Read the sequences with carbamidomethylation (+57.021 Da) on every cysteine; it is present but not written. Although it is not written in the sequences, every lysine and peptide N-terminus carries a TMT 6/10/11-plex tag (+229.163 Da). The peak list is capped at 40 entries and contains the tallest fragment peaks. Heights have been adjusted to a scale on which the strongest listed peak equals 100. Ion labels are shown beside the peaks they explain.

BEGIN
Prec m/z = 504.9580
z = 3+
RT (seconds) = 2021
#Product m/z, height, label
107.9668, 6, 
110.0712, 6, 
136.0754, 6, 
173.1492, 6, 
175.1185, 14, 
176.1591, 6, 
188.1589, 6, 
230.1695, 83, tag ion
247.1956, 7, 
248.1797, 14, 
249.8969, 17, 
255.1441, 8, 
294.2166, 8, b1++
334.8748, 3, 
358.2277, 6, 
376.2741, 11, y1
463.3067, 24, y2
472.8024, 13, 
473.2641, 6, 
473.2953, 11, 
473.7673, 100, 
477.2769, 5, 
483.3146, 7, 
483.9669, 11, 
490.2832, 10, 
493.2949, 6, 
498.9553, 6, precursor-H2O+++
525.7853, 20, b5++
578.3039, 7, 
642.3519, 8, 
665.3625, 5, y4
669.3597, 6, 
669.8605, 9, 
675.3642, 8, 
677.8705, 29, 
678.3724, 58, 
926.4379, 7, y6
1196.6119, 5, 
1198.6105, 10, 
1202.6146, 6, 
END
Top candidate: KTCSDSK (90%)
PTMs: only the fixed ones
Chemical formula: C55[13C]12H116N13[15N]3O20S
Calculated monoisotopic mass: 1511.8586 Da
Explained intensity: 28%
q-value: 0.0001
Species: Mus musculus
Order not fixed by the main ion series: T2-C3, S4-D5

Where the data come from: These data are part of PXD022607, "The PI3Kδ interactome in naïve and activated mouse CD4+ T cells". Source organism: Mus musculus. Sample conditions: material: CD4+ T cell blasts; extract: streptavidin affinity purification; mixed: p110δ-AviTag vs control pull-down, unstimulated vs TCR-stimulated. Digest: trypsin. The fragmentation method was HCD, and the measurements were made on Q Exactive Plus.